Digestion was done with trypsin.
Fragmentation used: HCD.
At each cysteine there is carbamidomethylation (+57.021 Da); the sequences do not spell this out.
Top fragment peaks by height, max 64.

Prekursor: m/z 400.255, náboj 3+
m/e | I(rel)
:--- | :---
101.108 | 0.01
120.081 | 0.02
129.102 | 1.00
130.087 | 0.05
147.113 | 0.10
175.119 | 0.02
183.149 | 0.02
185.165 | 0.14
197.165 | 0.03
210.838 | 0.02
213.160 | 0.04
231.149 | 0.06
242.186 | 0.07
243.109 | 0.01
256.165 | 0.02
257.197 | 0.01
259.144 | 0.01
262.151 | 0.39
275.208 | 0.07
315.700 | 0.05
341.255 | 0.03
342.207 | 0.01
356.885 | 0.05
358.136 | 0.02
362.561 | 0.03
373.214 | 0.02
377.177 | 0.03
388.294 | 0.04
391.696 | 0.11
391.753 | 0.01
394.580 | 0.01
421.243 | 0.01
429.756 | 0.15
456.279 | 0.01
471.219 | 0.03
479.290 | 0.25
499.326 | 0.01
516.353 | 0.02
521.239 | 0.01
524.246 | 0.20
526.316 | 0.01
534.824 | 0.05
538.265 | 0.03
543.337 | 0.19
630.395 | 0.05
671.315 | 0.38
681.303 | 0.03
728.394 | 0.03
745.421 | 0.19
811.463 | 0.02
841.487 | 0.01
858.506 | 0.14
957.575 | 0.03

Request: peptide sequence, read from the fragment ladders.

Precursor record: m/z 400.255 | charge 3+ | neutral mass 1197.743 Da.

Stepping through the y ions from the C-terminus, beginning from water plus a proton (19.018):
y1 147.113: +128.095 = K
y2 275.208: +128.095 = K
y3 388.294: +113.086 = L/I
y4 516.353: +128.059 = Q
y5 630.395: +114.042 = N
y6 745.421: +115.026 = D
y7 858.506: +113.085 = L/I
y8 957.575: +99.069 = V
Going from the last y ion to the whole peptide (MH+): 241.18 = tentatively K + L/I, order unknown

Stepping through the b ions from the N-terminus, beginning from a proton (1.007):
b2 242.186: +241.179 = tentatively K + L/I, order unknown
b3 341.255: +99.069 = V
b(n) 811.463: +470.208 = a stretch that the mass alone does not identify
Remainder from the last b ion to MH+ minus water: 369.28 = a stretch that the mass alone does not identify

These singly charged ions give only part of the sequence: [241.179 Da]VLDNQLKK. Any L could be I.

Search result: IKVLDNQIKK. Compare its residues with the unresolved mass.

- IK: calculated 241.179, observed 241.179
Whole peptide: calculated 1197.745 Da, measured 1197.743.

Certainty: almost certain
Fragment matches: immonium K 101.108; y1-18 129.102; y1-17 130.087; y1 147.113; b2 242.186; y2-18 257.197; y2 275.208; y5(2+) 315.700; b3 341.255; b6(2+) 342.207; int(DNQ) 358.136; y9(3+) 362.561; y6(2+) 373.214; y3 388.294; precursor-17(3+) 394.580; y7-17(2+) 421.243; y7(2+) 429.756; int(KVLD) 456.279; int(LDNQ) 471.219; y8(2+) 479.290; y4-17 499.326; y4 516.353; y9-17(2+) 534.824; y9(2+) 543.337; y5 630.395; y6-17 728.394; y6 745.421; b7 811.463; y7 858.506; y8 957.575